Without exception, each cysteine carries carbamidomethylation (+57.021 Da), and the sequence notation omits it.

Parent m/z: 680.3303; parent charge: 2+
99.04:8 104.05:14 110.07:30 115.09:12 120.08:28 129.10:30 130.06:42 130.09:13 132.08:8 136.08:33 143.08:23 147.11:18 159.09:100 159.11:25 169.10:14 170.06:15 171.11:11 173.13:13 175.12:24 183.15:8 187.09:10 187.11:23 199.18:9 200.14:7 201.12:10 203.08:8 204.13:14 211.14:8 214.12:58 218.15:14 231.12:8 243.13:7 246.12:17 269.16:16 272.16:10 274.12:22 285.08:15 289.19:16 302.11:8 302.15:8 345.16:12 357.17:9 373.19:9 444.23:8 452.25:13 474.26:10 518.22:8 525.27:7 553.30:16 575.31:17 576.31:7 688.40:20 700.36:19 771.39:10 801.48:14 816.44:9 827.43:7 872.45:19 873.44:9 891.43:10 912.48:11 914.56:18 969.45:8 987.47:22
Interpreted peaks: y1 +K 147.11 | y2 +A 218.15 | y3 +A 289.19 | y4 +Y 452.25 | y5 +T 553.30 | y6 +F 700.36 | y7 +A 771.39 | y8 +T 872.45 | y9 +D 987.47 | b2 +VS 187.11 | b3 +W 373.19 | y1-H2O 129.10 | y1-NH3 130.09 | y2-H2O 200.14 | y2-NH3 201.12 | y3-NH3 272.16 | b2-H2O 169.10 | a2 159.11 | F immonium 120.08 | Y immonium 136.08 | W immonium 159.09
Leading candidate: VSWDTAFTYAAK [0.99]
PTMs: none; Elemental formula: C64H90N14O19; Monoisotopic mass: 1358.6507 Da; Share of listed intensity explained: 43%; Bond coverage: 10 of 11; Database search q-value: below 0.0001; Order not shown by the fragments: V1-S2
Probable co-eluting peptide: AAAMVLIITGNVGK [z=2] - b2 143.08 | y2 204.13 | b3 214.12 | b4 345.16 | b5 444.23 | y5 474.26 | y6 575.31 | y7 688.40 | y8 801.48 | y9 914.56

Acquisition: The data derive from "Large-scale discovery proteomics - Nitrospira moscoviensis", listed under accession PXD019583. Material from Nitrospira moscoviensis was analysed. Sample details: run type: fraction series; strain: M-1; genome: NZ_CP011801.1; material: cells; medium: NOB mineral salts medium with nitrite; setting: membrane bioreactor, steady state; extract: soluble protein fraction, high pH reversed-phase fractionated; fraction: high pH fraction 6. The enzyme used for digestion was trypsin. Recorded on Q Exactive.